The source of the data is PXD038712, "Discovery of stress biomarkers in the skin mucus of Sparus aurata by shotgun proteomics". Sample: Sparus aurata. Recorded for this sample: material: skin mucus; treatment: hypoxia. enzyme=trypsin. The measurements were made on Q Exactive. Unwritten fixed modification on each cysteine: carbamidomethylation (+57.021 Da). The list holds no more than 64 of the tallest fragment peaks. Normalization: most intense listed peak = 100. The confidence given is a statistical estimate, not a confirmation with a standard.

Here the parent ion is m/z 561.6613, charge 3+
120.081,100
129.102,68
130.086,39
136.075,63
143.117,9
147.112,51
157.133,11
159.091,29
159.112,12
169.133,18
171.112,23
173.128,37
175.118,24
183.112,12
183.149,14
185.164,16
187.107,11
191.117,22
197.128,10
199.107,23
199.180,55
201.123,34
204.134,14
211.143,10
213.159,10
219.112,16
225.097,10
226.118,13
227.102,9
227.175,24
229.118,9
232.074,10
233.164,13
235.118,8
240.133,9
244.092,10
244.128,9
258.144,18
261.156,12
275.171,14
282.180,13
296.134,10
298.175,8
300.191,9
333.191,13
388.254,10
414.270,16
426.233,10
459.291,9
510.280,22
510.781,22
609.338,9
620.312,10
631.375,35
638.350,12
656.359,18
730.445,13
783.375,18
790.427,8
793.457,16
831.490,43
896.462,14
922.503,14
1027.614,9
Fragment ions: 129.10 y1-H2O; 130.09 y1-NH3; 147.11 y1; 173.13 a2; 183.11 b2-H2O; 201.12 b2; 226.12 int(ATA-H2O); 244.13 int(ATA); 258.14 y2-NH3; 275.17 y2; 282.18 b3-H2O; 298.18 int(PVT); 300.19 b3; 388.25 y3; 426.23 int(QPVT); 459.29 y4; 631.38 y6; 638.35 b6-H2O; 656.36 b6; 730.45 y7; 831.49 y8; 1027.61 y10
Matches:
1. LSVLDQPVTVATAIQK | very strong
Elemental formula: C75H131N19O24 | Calculated monoisotopic mass: 1681.9614 Da | Intensity explained: 38% | Cleavages seen: 10 of 15 | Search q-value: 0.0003 | Species: Sparus aurata | Measured neutral mass: 1681.962 Da | Residues whose order the peaks leave open: L1-S2, L4-Q6, P7-V8, A11-T12